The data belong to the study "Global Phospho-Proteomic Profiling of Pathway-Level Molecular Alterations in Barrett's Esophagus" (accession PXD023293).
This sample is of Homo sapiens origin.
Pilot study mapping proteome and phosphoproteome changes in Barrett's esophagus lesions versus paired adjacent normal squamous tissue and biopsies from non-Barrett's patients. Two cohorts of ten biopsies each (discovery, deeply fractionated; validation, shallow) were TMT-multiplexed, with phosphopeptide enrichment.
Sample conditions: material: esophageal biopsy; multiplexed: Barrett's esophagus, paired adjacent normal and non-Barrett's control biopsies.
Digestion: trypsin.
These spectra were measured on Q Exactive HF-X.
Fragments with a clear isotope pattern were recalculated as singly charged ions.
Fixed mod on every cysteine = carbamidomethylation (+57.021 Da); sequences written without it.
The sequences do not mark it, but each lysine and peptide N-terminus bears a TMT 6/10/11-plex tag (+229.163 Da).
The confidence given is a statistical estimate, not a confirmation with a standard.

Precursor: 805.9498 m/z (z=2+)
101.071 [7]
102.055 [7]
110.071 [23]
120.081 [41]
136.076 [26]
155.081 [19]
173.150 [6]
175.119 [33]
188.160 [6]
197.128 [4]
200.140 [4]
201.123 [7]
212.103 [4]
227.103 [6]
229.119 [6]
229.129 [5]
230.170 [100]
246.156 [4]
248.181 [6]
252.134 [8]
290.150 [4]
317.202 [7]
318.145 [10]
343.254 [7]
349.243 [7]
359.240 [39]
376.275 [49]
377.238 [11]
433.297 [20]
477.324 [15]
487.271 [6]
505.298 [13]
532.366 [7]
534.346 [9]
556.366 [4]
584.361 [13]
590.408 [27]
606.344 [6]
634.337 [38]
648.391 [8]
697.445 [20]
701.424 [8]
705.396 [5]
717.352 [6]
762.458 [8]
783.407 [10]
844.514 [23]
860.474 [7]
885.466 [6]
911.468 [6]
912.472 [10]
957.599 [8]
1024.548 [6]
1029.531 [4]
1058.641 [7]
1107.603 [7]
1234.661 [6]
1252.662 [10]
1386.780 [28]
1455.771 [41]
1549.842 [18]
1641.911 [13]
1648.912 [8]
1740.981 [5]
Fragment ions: {"101.071": "imm Q", "120.081": "imm F", "175.119": "y(1)+", "229.129": "y(2)-NH3+", "230.170": "cleaved tag", "246.156": "y(2)+", "349.243": "a(1)+", "359.240": "y(3)+", "377.238": "b(1)+", "505.298": "b(2)+", "783.407": "b(4)+", "911.468": "b(5)+", "1024.548": "b(6)+", "1234.661": "y(10)+", "1252.662": "b(8)+"}
Interpretation: FQMFQLIDIAR (confidence 99%)
Molecular formula: C72[13C]4H120N17[15N]O18S
Monoisotopic mass: 1609.8853 Da
Precursor error: -0.2 ppm
Explained intensity: 34%
Cleavages seen: 8 of 10
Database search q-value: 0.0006
Protein: RAF proto-oncogene serine/threonine-protein kinase (RAF1, P04049)
Position in protein: 440-450
Species: Homo sapiens
Order not fixed by the main ion series: M3-F4, I7-D8